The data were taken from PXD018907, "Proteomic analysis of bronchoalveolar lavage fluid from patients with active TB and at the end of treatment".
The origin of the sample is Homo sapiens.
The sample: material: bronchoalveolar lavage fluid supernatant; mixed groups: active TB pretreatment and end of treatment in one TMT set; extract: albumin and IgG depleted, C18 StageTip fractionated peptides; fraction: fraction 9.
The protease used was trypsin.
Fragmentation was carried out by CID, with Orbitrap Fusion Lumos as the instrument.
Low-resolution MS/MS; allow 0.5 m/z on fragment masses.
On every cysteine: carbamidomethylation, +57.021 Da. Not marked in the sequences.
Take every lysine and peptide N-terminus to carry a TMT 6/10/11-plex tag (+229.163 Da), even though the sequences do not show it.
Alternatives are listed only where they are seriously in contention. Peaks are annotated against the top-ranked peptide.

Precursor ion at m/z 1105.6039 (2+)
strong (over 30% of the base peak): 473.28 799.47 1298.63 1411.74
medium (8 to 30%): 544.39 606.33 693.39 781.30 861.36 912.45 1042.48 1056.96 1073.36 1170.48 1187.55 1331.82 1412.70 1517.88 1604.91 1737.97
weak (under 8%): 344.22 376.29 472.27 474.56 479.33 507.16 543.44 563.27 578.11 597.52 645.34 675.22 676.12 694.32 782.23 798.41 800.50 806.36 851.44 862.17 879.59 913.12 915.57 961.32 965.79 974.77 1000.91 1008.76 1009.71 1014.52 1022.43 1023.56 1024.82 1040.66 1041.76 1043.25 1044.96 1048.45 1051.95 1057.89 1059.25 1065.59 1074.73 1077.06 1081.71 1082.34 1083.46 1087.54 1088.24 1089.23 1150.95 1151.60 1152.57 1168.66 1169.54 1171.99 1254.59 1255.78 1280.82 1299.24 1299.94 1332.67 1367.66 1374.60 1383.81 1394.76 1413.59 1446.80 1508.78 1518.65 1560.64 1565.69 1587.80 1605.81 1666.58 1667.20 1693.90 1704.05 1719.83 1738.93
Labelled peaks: {"376.29": "y1", "473.28": "y2", "544.39": "y3", "645.34": "y4", "799.47": "y6", "912.45": "y7", "1040.66": "y8", "1168.66": "y9", "1331.82": "y10", "1517.88": "y11", "1604.91": "y12", "1704.05": "y13", "344.22": "b1", "606.33": "b3", "693.39": "b4", "879.59": "b5", "1042.48": "b6", "1170.48": "b7", "1298.63": "b8", "1411.74": "b9", "1508.78": "b10", "1565.69": "b11", "1737.97": "b13", "1023.56": "y8-17", "1151.60": "y9-17", "1587.80": "y12-17", "861.36": "b5-18", "1394.76": "b9-17", "1719.83": "b13-18", "479.33": "a2", "851.44": "a5", "1014.52": "a6", "694.32": "b4 13C", "800.50": "y6 13C", "862.17": "b5-18 13C", "1169.54": "y9 13C", "1332.67": "y10 13C", "1412.70": "b9 13C", "1605.81": "y12 13C", "1738.93": "b13 13C"}
ID: NYVSWYQQLPGTAPK
Confidence in the match: firm
Elemental formula: C98[13C]8H158N22[15N]2O27
Monoisotopic mass: 2209.1937 Da
Precursor mass error: -0.2 ppm
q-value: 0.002
Source protein: Immunoglobulin lambda variable 1-51 (IGLV1-51, P01701)
Location: 51-65
Neutral mass: 2209.193 Da
Order not fixed by the main ion series: none